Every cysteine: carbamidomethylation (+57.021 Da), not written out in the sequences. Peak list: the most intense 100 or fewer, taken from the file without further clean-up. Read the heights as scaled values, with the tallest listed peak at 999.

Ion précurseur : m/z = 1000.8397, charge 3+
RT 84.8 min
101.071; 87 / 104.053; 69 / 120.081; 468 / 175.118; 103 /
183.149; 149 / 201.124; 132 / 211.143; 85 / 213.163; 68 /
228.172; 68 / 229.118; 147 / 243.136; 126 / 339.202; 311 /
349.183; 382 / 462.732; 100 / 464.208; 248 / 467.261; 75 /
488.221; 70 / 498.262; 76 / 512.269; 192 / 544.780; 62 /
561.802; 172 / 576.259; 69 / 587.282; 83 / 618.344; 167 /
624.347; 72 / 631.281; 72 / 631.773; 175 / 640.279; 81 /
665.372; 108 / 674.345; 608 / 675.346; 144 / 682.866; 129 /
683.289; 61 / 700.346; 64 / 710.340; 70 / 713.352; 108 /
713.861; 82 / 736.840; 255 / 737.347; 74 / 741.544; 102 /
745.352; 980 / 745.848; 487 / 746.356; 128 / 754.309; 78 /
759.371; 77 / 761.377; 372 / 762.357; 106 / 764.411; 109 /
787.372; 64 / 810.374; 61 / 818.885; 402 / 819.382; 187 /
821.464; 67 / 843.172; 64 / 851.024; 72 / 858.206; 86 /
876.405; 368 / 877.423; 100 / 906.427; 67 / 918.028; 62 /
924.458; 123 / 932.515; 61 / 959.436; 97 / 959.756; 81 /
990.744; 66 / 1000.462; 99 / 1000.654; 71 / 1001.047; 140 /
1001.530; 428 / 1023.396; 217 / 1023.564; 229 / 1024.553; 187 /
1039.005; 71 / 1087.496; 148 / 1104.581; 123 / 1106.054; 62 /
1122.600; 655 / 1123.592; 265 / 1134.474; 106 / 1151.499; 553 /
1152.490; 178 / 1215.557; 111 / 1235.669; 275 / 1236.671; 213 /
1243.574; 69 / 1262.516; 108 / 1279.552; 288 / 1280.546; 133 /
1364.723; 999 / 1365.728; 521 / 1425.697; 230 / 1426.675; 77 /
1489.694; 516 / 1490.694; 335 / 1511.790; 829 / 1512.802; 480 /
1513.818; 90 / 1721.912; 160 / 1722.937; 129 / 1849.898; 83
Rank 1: EVMQVLSHVVLEFPLQQM[Oxidation]DSPLDSSR (strong, 85%)
Calculated mass: 2999.4732 Da
Precursor mass error: +8.0 ppm
Share of listed intensity explained: 77%
Cleavages seen: 17 of 25
Source protein: Translation initiation factor eIF2B subunit epsilon (EIF2B5, Q13144)
Species: Homo sapiens
Neutral mass: 2999.497 Da
Fragment ions:
101.071	Imm-Q
104.053	Imm-M
120.081	Imm-F
175.118	y1
183.149	internal-PL-28
201.124	a2
211.143	internal-PL
229.118	b2
339.202	internal-PLQ
349.183	y3
462.732	b8^2
464.208	y4
467.261	internal-PLQQ
488.221	b4
512.269	b9^2
561.802	b10^2
576.259	y10^2
587.282	b5
618.344	b11^2
631.281	y11-18^2
631.773	y11-17^2
640.279	y11^2
674.345	y6
675.346	y6 M+1
682.866	b12^2
713.352	y13-64^2
736.840	y13-17^2
737.347	y13-17^2 M+1
745.352	y13^2
745.848	y13^2 M+1
761.377	y7
810.374	y14-17^2
818.885	y14^2
819.382	y14^2 M+1
876.405	y8
924.458	b8
959.436	y9-64
1039.005	y18^2
1087.496	y10-64
1104.581	b10-18
1122.600	b10
1134.474	y10-17
1151.499	y10
1215.557	y11-64
1235.669	b11
1236.671	b11 M+1
1262.516	y11-17
1279.552	y11
1280.546	y11 M+1
1364.723	b12
1365.728	b12 M+1
1425.697	y13-64
1489.694	y13
1490.694	y13 M+1
1511.790	b13
1512.802	b13 M+1
1513.818	b13 M+2
1721.912	b15

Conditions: Organism of origin: Homo sapiens. Digestion protease: trypsin. Fragmentation technique: HCD.